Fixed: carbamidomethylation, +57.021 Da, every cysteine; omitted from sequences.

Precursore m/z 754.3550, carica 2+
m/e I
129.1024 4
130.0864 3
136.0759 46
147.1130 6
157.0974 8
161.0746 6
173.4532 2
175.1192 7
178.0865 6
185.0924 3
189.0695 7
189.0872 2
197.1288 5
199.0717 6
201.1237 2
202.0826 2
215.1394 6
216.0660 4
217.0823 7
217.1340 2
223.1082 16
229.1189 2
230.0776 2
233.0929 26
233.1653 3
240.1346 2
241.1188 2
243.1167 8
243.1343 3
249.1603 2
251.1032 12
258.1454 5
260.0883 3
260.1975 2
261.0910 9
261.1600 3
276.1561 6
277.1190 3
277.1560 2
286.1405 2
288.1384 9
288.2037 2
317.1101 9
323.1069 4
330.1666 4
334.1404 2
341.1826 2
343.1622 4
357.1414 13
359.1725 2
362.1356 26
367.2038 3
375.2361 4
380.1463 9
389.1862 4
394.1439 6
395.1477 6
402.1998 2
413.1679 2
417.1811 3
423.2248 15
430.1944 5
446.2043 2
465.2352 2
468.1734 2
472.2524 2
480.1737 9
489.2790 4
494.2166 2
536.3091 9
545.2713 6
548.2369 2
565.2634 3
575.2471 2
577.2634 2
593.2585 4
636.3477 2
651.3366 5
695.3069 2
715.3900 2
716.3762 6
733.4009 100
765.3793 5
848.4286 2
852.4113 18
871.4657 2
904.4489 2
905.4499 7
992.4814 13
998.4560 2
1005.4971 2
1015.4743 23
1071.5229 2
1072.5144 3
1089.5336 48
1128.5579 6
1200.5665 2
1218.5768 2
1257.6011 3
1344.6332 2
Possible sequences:
1. YSEIYSNDLFEK 0.99
Modifications: none | Formula: C69H98N14O24 | Calculated mass: 1506.6878 Da | Share of listed intensity explained: 40% | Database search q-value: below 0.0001 | Organism: Fusobacterium nucleatum | Measured neutral mass: 1506.695 Da | Order not fixed by the main ion series: none
Ions assigned: 129.1024 y1-H2O, 130.0864 y1-NH3, 136.0759 immonium Y, 147.1130 y1, 223.1082 a2, 233.0929 b2-H2O, 251.1032 b2, 258.1454 y2-H2O, 276.1561 y2, 317.1101 internal-SND, 330.1666 internal-SEI, 343.1622 internal-NDL, 362.1356 b3-H2O, 380.1463 b3, 423.2248 y3, 430.1944 internal-SNDL, 480.1737 internal-YSND, 536.3091 y4, 651.3366 y5, 765.3793 y6, 852.4113 y7, 998.4560 y8-NH3, 1015.4743 y8, 1128.5579 y9, 1257.6011 y10, 1344.6332 y11
Further peaks fit a co-eluting peptide: VGMEPSGDPFNSIR, 2+, precursor 753.36. Ions: 157.0974 b2, 175.1192 y1, 288.1384 b3, 288.2037 y2, 375.2361 y3, 417.1811 b4, 489.2790 y4, 636.3477 y5, 733.4009 y6, 848.4286 y7, 905.4499 y8, 992.4814 y9, 1089.5336 y10, 1218.5768 y11

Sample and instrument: Organism(s): Fusobacterium nucleatum subsp. nucleatum ATCC 23726. Conditions of this sample: strain: ATCC 23726; material: cells; genome: NZ_CP028109.1. Proteins were digested with trypsin. Acquisition details: instrument Orbitrap Fusion, fragmentation HCD.